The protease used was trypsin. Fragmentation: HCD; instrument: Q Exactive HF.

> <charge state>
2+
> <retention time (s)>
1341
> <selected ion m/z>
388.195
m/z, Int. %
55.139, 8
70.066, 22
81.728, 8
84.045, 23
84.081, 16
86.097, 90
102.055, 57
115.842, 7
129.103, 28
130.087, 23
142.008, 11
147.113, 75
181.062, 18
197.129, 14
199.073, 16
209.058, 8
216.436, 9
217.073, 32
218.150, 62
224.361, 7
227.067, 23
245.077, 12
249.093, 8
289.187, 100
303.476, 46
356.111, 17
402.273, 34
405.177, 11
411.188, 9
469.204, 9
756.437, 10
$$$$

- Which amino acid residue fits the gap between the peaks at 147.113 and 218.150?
  Gap: 71.037 | Match: alanine (A) | Residue mass: 71.037

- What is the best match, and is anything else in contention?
  EDEIAAK
Reliability: almost certain

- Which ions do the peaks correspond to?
  84.045 (E-H2O immonium) | 84.081 (K-NH3 immonium) | 86.097 (L/I immonium) | 102.055 (a1) | 129.103 (y1-H2O) | 130.087 (y1-NH3) | 147.113 (y1) | 218.150 (y2) | 227.067 (b2-H2O) | 245.077 (b2) | 289.187 (y3) | 356.111 (b3-H2O) | 402.273 (y4)

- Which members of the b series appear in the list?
  b2.